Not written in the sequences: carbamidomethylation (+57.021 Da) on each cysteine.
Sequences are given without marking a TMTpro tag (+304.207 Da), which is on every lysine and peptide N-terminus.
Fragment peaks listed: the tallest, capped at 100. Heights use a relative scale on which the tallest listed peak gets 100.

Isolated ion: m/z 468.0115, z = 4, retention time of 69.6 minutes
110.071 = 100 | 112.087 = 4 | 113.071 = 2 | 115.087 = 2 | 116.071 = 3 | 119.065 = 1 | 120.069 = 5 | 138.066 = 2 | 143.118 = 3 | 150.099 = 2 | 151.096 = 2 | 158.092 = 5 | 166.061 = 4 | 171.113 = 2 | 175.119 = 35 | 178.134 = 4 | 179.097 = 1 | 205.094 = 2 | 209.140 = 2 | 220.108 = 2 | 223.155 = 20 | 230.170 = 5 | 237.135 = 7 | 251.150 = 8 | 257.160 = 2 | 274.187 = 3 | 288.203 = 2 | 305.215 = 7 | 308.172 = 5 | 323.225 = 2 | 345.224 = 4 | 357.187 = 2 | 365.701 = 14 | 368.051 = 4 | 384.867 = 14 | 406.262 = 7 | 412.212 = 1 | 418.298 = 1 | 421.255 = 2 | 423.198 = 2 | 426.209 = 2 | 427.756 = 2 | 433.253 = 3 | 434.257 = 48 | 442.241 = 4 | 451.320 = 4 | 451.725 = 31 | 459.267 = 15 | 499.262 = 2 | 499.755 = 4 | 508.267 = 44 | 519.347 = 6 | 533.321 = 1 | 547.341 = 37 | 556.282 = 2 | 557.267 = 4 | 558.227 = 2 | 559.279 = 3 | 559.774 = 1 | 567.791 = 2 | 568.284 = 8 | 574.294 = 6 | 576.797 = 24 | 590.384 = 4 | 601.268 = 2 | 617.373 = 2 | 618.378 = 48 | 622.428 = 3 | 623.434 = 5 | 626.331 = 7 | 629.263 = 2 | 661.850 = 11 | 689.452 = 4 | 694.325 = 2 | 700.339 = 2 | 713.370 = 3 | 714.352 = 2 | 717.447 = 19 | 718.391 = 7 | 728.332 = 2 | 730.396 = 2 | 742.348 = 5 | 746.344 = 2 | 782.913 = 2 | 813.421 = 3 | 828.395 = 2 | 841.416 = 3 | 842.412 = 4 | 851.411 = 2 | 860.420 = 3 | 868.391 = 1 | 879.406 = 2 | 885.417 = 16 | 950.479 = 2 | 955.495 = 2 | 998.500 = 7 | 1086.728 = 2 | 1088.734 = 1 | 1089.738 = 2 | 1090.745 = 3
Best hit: EIAVHIGDRDNAVR
Confidence: 99%
Calculated mass: 1868.0189 Da; Bond coverage: 12 of 13; From protein: Cytoskeleton-associated protein 5 (CKAP5, Q14008); Protein's organism: Homo sapiens
Identified fragments:
| m/z | ion |
|---|---|
| 175.119 | y1 +R |
| 274.187 | y2 +V |
| 345.224 | y3 +A |
| 459.267 | y4 +N |
| 574.294 | y5 +D |
| 730.396 | y6 +R |
| 365.701 | y6++ |
| 451.725 | y8++ +GD |
| 508.267 | y9++ +I |
| 576.797 | y10++ +H |
| 384.867 | y10+++ |
| 626.331 | y11++ +V |
| 661.850 | y12++ +A |
| 718.391 | y13++ +I |
| 434.257 | b1 +E |
| 547.341 | b2 +I |
| 618.378 | b3 +A |
| 717.447 | b4 +V |
| 427.756 | b5++ +H |
| 158.092 | y1-NH3 |
| 257.160 | y2-NH3 |
| 442.241 | y4-NH3 |
| 556.282 | y5-H2O |
| 557.267 | y5-NH3 |
| 713.370 | y6-NH3 |
| 357.187 | y6-NH3++ |
| 828.395 | y7-NH3 |
| 885.417 | y8-NH3 |
| 998.500 | y9-NH3 |
| 499.262 | y9-H2O++ |
| 499.755 | y9-NH3++ |
| 567.791 | y10-H2O++ |
| 568.284 | y10-NH3++ |
| 406.262 | a1 |
| 519.347 | a2 |
| 590.384 | a3 |
| 689.452 | a4 |
| 143.118 | internal AV-CO |
| 171.113 | internal AV |
| 209.140 | internal VH-CO |
| 223.155 | internal HI-CO |
| 237.135 | internal VH |
| 251.150 | internal HI |
| 308.172 | internal AVH |
| 421.255 | internal IAVH |
| 423.198 | internal HIGD |
| 110.071 | imm H |
| 112.087 | imm R-NH3 |
| 305.215 | intact tag |

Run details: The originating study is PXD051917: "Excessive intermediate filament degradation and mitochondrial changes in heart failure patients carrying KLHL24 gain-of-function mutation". Sample origin: Homo sapiens. The protein sample was treated with trypsin for digestion. Spectra were recorded on Orbitrap Exploris 480 using HCD fragmentation.